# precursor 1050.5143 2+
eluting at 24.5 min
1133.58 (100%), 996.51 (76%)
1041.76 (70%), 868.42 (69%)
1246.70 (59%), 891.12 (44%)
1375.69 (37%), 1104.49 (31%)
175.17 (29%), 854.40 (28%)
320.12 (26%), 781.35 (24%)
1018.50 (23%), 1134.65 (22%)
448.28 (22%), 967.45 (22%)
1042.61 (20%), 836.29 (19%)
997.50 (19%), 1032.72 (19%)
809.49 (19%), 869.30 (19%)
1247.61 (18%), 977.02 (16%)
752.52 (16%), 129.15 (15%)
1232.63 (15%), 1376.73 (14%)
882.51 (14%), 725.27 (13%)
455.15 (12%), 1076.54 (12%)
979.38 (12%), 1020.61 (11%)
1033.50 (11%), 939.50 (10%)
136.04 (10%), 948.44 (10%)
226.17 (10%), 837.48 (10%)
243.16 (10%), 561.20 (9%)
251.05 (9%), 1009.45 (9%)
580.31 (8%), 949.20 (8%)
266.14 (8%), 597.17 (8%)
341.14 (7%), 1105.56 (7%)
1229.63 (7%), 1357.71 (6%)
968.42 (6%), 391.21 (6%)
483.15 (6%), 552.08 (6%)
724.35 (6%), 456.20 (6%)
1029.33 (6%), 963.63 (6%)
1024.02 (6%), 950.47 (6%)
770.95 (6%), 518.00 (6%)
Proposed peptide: FGDYNKELHKSGYLGSER
Posterior probability: 0.99
Theoretical neutral mass: 2099.0072 Da; Precursor mass error: +3.3 ppm; Bonds covered: 16 of 17; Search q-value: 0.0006; Order not fixed by the main ion series: S16-E17
Explained peaks:
175.17: y1
391.21: y3
448.28: y4
561.20: y5
724.35: y6
781.35: y7
868.42: y8
996.51: y9
1133.58: y10
1246.70: y11
1375.69: y12
752.52: y13 2+
809.49: y14 2+
891.12: y15 2+
948.44: y16 2+
977.02: y17 2+
320.12: b3
483.15: b4
597.17: b5
725.27: b6
854.40: b7
967.45: b8
1104.49: b9
1232.63: b10
963.63: b17 2+
1229.63: y11-NH3
1357.71: y12-H2O
580.31: b5-NH3
836.29: b7-H2O
950.47: b8-NH3
455.15: a4
939.50: a8
1076.54: a9
1041.76: prec-H2O 2+
136.04: Y immonium
837.48: b7-H2O iso1
869.30: y8 iso1
968.42: b8 iso1
997.50: y9 iso1
1105.56: b9 iso1
1134.65: y10 iso1
1247.61: y11 iso1

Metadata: The analysed material came from Sus scrofa domesticus. Sample conditions: strain: Duroc; material: seminal plasma extracellular vesicles; method: nano-LC C18, Orbitrap Fusion Lumos, positive mode, data-dependent acquisition. The sample was digested using trypsin. Tandem mass spectra were obtained by HCD. The fragment scans are low resolution (about ±0.5 m/z).